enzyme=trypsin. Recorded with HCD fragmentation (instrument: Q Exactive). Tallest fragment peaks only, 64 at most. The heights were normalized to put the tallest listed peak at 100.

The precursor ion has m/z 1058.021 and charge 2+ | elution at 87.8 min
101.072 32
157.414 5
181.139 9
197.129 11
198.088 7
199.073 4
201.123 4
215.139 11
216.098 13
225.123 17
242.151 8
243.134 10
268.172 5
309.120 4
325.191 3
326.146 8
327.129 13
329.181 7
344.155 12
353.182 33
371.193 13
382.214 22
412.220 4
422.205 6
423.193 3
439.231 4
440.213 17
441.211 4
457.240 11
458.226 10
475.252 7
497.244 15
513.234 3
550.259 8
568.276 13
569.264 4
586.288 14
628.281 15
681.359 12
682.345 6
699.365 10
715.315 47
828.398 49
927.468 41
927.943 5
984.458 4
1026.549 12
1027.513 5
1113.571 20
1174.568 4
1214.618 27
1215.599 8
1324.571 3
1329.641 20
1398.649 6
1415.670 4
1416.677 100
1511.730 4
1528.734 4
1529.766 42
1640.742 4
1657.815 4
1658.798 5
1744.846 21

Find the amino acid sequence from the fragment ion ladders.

The neutral mass calculated from the precursor m/z 1058.021 and charge 2+ is 2114.027 Da.

y ions, from the C-terminus, starting at water plus a proton (19.018):
y1 181.139: +162.121 = R(+6.02)
y2 268.172: +87.033 = S
y3 382.214: +114.042 = N
y4 497.244: +115.030 = D
y5 628.281: +131.037 = M
y6 715.315: +87.034 = S
y7 828.398: +113.083 = L/I
y8 927.468: +99.070 = V
y9 1026.549: +99.081 = V
y10 1113.571: +87.022 = S
y11 1214.618: +101.047 = T
y12 1329.641: +115.023 = D
y13 1416.677: +87.036 = S
y14 1529.766: +113.089 = L/I
y15 1657.815: +128.049 = Q
y16 1744.846: +87.031 = S
End of the y ladder to MH+: 370.19 = an unread stretch

b ions, from the N-terminus, starting at a proton (1.007):
b2 243.134: +242.127 = a gap that fits E + L/I, or K + N (order open)
b3 371.193: +128.059 = Q
b4 458.226: +87.033 = S
b5 586.288: +128.062 = Q
b6 699.365: +113.077 = L/I

So far the sequence reads <242.127>QSQLSDTSVVLSMDNSR(+6), with masses in place of the unread parts. L = Leu or Ile.

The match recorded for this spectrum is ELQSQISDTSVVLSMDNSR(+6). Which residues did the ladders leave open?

242.127 Da is EL, whose residues add up to 242.127.
Calculated mass 2114.026 Da; observed 2114.027 Da.

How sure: secure
Peak labels:
y1 +R(+6): 181.139
y2 +S: 268.172
y3 +N: 382.214
y4 +D: 497.244
y5 +M: 628.281
y6 +S: 715.315
y7 +L: 828.398
y8 +V: 927.468
y9 +V: 1026.549
y10 +S: 1113.571
y11 +T: 1214.618
y12 +D: 1329.641
y13 +S: 1416.677
y14 +I: 1529.766
y15 +Q: 1657.815
y16 +S: 1744.846
b2 +EL: 243.134
b3 +Q: 371.193
b4 +S: 458.226
b5 +Q: 586.288
b6 +I: 699.365
y13-H2O: 1398.649
y14-H2O: 1511.730
y17-H2O^2: 927.943
b2-H2O: 225.123
b3-H2O: 353.182
b4-H2O: 440.213
b5-H2O: 568.276
b5-NH3: 569.264
b6-H2O: 681.359
b6-NH3: 682.345
b9-H2O: 984.458
a2: 215.139
int. QS-H2O: 198.088
int. IS: 201.123
int. QS: 216.098
int. LQ: 242.151
int. QSQ-H2O: 326.146
int. LQS: 329.181
int. QSQ: 344.155
int. LQSQ: 457.240
immonium Q: 101.072